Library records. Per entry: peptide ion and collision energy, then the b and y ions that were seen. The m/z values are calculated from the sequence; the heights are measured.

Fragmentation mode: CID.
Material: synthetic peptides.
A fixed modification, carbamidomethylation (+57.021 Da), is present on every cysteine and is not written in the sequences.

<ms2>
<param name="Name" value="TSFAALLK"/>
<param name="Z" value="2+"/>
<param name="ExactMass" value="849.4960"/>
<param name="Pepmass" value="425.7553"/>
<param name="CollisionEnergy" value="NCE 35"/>
<peaks>
  <peak mz="147.113" intensity="1" ion="y_1"/>
  <peak mz="189.087" intensity="27" ion="b_2"/>
  <peak mz="260.197" intensity="2" ion="y_2"/>
  <peak mz="331.715" intensity="8" ion="y_6(2+)"/>
  <peak mz="336.155" intensity="2" ion="b_3"/>
  <peak mz="373.281" intensity="3" ion="y_3"/>
  <peak mz="375.231" intensity="2" ion="y_7(2+)"/>
  <peak mz="407.193" intensity="4" ion="b_4"/>
  <peak mz="444.318" intensity="6" ion="y_4"/>
  <peak mz="515.355" intensity="20" ion="y_5"/>
  <peak mz="591.314" intensity="1" ion="b_6"/>
  <peak mz="662.424" intensity="100" ion="y_6"/>
  <peak mz="704.398" intensity="2" ion="b_7"/>
  <peak mz="749.456" intensity="6" ion="y_7"/>
</peaks>
</ms2>

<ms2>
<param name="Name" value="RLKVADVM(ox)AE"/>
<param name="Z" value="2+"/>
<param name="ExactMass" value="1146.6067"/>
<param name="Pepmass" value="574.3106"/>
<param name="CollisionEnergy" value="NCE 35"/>
<peaks>
  <peak mz="219.098" intensity="25" ion="y_2"/>
  <peak mz="270.192" intensity="15" ion="b_2"/>
  <peak mz="284.700" intensity="4" ion="b_5(2+)"/>
  <peak mz="342.214" intensity="4" ion="b_6(2+)"/>
  <peak mz="366.133" intensity="33" ion="y_3"/>
  <peak mz="391.748" intensity="9" ion="b_7(2+)"/>
  <peak mz="398.287" intensity="27" ion="b_3"/>
  <peak mz="439.718" intensity="2" ion="y_8(2+)"/>
  <peak mz="465.201" intensity="80" ion="y_4"/>
  <peak mz="496.260" intensity="5" ion="y_9(2+)"/>
  <peak mz="497.356" intensity="40" ion="b_4"/>
  <peak mz="500.784" intensity="82" ion="b_9(2+)"/>
  <peak mz="568.393" intensity="16" ion="b_5"/>
  <peak mz="651.265" intensity="11" ion="y_6"/>
  <peak mz="683.420" intensity="100" ion="b_6"/>
  <peak mz="750.334" intensity="9" ion="y_7"/>
  <peak mz="782.488" intensity="82" ion="b_7"/>
  <peak mz="878.429" intensity="5" ion="y_8"/>
  <peak mz="929.524" intensity="33" ion="b_8"/>
  <peak mz="991.513" intensity="4" ion="y_9"/>
  <peak mz="1000.561" intensity="4" ion="b_9"/>
</peaks>
</ms2>

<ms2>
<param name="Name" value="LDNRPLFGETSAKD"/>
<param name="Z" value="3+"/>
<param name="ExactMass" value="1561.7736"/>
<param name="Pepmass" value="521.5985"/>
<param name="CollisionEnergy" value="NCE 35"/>
<peaks>
  <peak mz="229.118" intensity="11" ion="b_2"/>
  <peak mz="261.132" intensity="4" ion="y_5(2+)"/>
  <peak mz="262.140" intensity="7" ion="y_2"/>
  <peak mz="298.661" intensity="3" ion="b_5(2+)"/>
  <peak mz="325.653" intensity="1" ion="y_6(2+)"/>
  <peak mz="333.177" intensity="9" ion="y_3"/>
  <peak mz="343.161" intensity="2" ion="b_3"/>
  <peak mz="354.164" intensity="3" ion="y_7(2+)"/>
  <peak mz="355.203" intensity="10" ion="b_6(2+)"/>
  <peak mz="420.209" intensity="29" ion="y_4"/>
  <peak mz="427.698" intensity="18" ion="y_8(2+)"/>
  <peak mz="428.737" intensity="55" ion="b_7(2+)"/>
  <peak mz="457.248" intensity="25" ion="b_8(2+)"/>
  <peak mz="484.240" intensity="8" ion="y_9(2+)"/>
  <peak mz="499.262" intensity="17" ion="b_4"/>
  <peak mz="532.767" intensity="4" ion="y_10(2+)"/>
  <peak mz="572.293" intensity="19" ion="b_10(2+)"/>
  <peak mz="596.315" intensity="5" ion="b_5"/>
  <peak mz="610.817" intensity="10" ion="y_11(2+)"/>
  <peak mz="615.809" intensity="7" ion="b_11(2+)"/>
  <peak mz="650.299" intensity="20" ion="y_6"/>
  <peak mz="651.328" intensity="30" ion="b_12(2+)"/>
  <peak mz="667.839" intensity="100" ion="y_12(2+)"/>
  <peak mz="707.321" intensity="45" ion="y_7"/>
  <peak mz="709.399" intensity="21" ion="b_6"/>
  <peak mz="715.375" intensity="45" ion="b_13(2+)"/>
  <peak mz="725.352" intensity="57" ion="y_13(2+)"/>
  <peak mz="854.389" intensity="10" ion="y_8"/>
  <peak mz="856.468" intensity="11" ion="b_7"/>
  <peak mz="913.489" intensity="4" ion="b_8"/>
  <peak mz="1042.532" intensity="2" ion="b_9"/>
  <peak mz="1301.648" intensity="1" ion="b_12"/>
</peaks>
</ms2>

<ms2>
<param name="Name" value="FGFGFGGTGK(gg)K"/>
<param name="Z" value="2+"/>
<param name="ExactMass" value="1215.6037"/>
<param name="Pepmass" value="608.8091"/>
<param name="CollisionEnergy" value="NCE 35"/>
<peaks>
  <peak mz="205.097" intensity="7" ion="b_2"/>
  <peak mz="302.674" intensity="1" ion="y_5(2+)"/>
  <peak mz="352.166" intensity="8" ion="b_3"/>
  <peak mz="389.251" intensity="5" ion="y_2"/>
  <peak mz="404.719" intensity="6" ion="y_7(2+)"/>
  <peak mz="409.187" intensity="14" ion="b_4"/>
  <peak mz="433.230" intensity="6" ion="y_8(2+)"/>
  <peak mz="446.272" intensity="15" ion="y_3"/>
  <peak mz="506.764" intensity="64" ion="y_9(2+)"/>
  <peak mz="535.275" intensity="16" ion="y_10(2+)"/>
  <peak mz="535.756" intensity="6" ion="b_10(2+)"/>
  <peak mz="547.320" intensity="13" ion="y_4"/>
  <peak mz="556.255" intensity="20" ion="b_5"/>
  <peak mz="661.363" intensity="100" ion="y_6"/>
  <peak mz="670.298" intensity="2" ion="b_7"/>
  <peak mz="771.346" intensity="6" ion="b_8"/>
  <peak mz="808.431" intensity="30" ion="y_7"/>
  <peak mz="865.453" intensity="55" ion="y_8"/>
  <peak mz="1012.521" intensity="4" ion="y_9"/>
  <peak mz="1069.542" intensity="5" ion="y_10"/>
  <peak mz="1070.505" intensity="17" ion="b_10"/>
</peaks>
</ms2>

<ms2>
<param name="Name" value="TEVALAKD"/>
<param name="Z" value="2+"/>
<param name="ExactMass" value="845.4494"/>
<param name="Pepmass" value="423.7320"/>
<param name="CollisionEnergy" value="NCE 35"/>
<peaks>
  <peak mz="134.045" intensity="5" ion="y_1"/>
  <peak mz="231.098" intensity="67" ion="b_2"/>
  <peak mz="262.140" intensity="8" ion="y_2"/>
  <peak mz="308.687" intensity="3" ion="y_6(2+)"/>
  <peak mz="330.166" intensity="21" ion="b_3"/>
  <peak mz="333.177" intensity="14" ion="y_3"/>
  <peak mz="357.213" intensity="16" ion="b_7(2+)"/>
  <peak mz="373.208" intensity="2" ion="y_7(2+)"/>
  <peak mz="401.203" intensity="12" ion="b_4"/>
  <peak mz="446.261" intensity="15" ion="y_4"/>
  <peak mz="514.287" intensity="8" ion="b_5"/>
  <peak mz="517.298" intensity="45" ion="y_5"/>
  <peak mz="585.324" intensity="14" ion="b_6"/>
  <peak mz="616.366" intensity="100" ion="y_6"/>
  <peak mz="713.419" intensity="12" ion="b_7"/>
  <peak mz="745.409" intensity="2" ion="y_7"/>
</peaks>
</ms2>